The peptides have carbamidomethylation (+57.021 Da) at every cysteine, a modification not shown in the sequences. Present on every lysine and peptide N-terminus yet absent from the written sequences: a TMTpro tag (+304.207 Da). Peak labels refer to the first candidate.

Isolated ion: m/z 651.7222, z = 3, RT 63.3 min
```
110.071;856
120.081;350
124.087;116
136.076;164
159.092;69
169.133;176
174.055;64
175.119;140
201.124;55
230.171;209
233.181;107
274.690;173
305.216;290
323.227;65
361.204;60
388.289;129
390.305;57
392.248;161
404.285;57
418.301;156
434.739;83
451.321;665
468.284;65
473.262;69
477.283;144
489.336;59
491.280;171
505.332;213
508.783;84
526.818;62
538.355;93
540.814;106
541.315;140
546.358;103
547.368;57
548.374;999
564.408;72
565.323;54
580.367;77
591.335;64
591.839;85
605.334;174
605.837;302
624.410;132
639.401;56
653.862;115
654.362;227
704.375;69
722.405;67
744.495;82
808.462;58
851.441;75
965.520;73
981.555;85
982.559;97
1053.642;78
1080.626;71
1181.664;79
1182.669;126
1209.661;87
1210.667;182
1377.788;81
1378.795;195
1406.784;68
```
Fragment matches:
| m/z | ion |
|---|---|
| 451.321 | y1+ +K |
| 548.374 | y2+ +P |
| 274.690 | y2++ |
| 744.495 | y4+ +PV |
| 361.204 | b3++ +RME |
| 434.739 | b4++ +F |
| 981.555 | b5+ +L |
| 491.280 | b5++ |
| 1080.626 | b6+ +V |
| 540.814 | b6++ |
| 1209.661 | b7+ +E |
| 605.334 | b7++ |
| 653.862 | b8++ +P |
| 704.375 | b3-NH3+ |
| 851.441 | b4-NH3+ |
| 1181.664 | a7+ |
| 120.081 | immonium F |
| 305.216 | intact tag |
| 541.315 | b6++ M+1 |
| 982.559 | b5+ M+1 |
Best candidate: RMEFLVEPVPK (confidence 99%)
Precursor error: +1.7 ppm | Backbone bonds with an ion: 8 of 10 | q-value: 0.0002 | From protein: Cytosolic endo-beta-N-acetylglucosaminidase (ENGASE, Q8NFI3)

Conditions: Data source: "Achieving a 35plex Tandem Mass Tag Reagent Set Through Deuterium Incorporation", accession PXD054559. The material is from Homo sapiens. The protease here was trypsin. Spectra were acquired by HCD fragmentation.